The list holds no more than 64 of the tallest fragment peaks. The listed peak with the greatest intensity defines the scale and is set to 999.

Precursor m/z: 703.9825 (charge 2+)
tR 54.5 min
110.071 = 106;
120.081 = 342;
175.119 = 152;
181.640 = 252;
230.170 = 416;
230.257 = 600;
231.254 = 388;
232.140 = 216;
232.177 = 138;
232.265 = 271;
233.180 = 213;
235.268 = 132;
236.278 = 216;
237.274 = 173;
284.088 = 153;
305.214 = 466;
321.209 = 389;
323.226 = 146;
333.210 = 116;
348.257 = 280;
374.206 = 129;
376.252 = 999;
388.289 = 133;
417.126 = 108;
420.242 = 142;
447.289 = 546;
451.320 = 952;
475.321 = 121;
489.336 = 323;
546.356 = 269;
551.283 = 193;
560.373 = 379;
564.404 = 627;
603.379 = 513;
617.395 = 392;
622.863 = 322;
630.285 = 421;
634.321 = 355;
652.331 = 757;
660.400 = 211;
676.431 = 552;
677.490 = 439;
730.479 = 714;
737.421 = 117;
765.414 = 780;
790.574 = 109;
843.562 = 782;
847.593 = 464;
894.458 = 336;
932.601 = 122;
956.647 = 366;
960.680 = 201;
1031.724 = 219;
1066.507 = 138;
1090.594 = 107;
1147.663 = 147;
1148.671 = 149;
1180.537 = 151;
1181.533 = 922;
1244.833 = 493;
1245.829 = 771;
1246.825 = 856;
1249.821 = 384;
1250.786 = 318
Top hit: [TMTpro]-AALGLILK[TMTpro]
Posterior probability: 99%
Chemical formula: C54[13C]14H121N11[15N]4O15; Calculated monoisotopic mass: 1405.9518 Da; Explained intensity: 35%; Backbone bonds with an ion: 7 of 7; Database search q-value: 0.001; Protein match: Methylcrotonoyl-CoA carboxylase subunit alpha, mitochondrial (Mccc1, Q99MR8); Location: 507-514; Termini: one end was not made by the enzyme; Order taken from the database: none
What each peak is: y1 451.320 | y2 564.404 | y3 677.490 | y4 790.574 | y5 847.593 | y6 960.680 | y7 1031.724 | b1 376.252 | b2 447.289 | b3 560.373 | b4 617.395 | b5 730.479 | b6 843.562 | b7 956.647 | a1 348.257 | tag ion 305.214

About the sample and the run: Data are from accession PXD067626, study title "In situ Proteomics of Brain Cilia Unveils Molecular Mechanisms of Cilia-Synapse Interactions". The sample derives from Mus musculus. Experimental condition: extract: streptavidin-enriched biotinylated proteins; fraction: fraction 2. Cleaved with trypsin. Fragmentation = HCD.